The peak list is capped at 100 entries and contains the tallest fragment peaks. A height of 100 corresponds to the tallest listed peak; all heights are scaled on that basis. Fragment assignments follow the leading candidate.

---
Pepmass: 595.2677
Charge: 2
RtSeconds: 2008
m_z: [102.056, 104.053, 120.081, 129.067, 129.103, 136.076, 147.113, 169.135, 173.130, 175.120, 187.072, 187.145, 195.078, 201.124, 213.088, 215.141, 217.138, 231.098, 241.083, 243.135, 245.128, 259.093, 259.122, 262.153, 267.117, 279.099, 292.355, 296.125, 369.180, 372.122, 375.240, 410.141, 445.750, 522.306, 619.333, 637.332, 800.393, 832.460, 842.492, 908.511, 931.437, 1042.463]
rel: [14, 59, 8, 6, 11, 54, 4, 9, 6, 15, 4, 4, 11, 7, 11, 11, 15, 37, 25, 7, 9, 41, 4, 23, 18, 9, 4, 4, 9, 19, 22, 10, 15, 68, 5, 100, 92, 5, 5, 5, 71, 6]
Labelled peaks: 175.12 y1 +R, 262.15 y2 +S, 375.24 y3 +L, 522.31 y4 +F, 637.33 y5 +D, 800.39 y6 +Y, 931.44 y7 +M, 259.09 b2 +EE, 245.13 y2-NH3, 1042.46 y8-H2O, 241.08 b2-H2O, 372.12 b3-H2O, 102.06 a1, 231.10 a2, 173.13 internal LS-CO, 201.12 internal LS, 279.10 internal YD, 410.14 internal MYD, 104.05 Imm-M, 120.08 Imm-F, 136.08 Imm-Y
Rank 1: EEMYDFLSR - 0.99
Modified residues: none
Chemical formula: C52H76N12O18S
Calculated monoisotopic mass: 1188.5121 Da
Mass error: +7.3 ppm
Intensity explained: 80%
Cleavages seen: 7 of 8
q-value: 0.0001
From protein: Isoleucine--tRNA ligase (ileS, A0A1M6CHS0)
Residues: 841-849
Measured neutral mass: 1188.521 Da

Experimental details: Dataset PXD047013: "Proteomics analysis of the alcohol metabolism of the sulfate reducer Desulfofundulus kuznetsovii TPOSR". Taxon: Desulfofundulus sp. TPOSR. Experimental condition: strain: TPOSR (DSM 110707); genome: GCF_011393055.1; material: cells; treatment: lactate (20 mM) as electron donor; time: mid-exponential phase. Digestion: trypsin. Instrument = Orbitrap Exploris 480; fragmentation = HCD.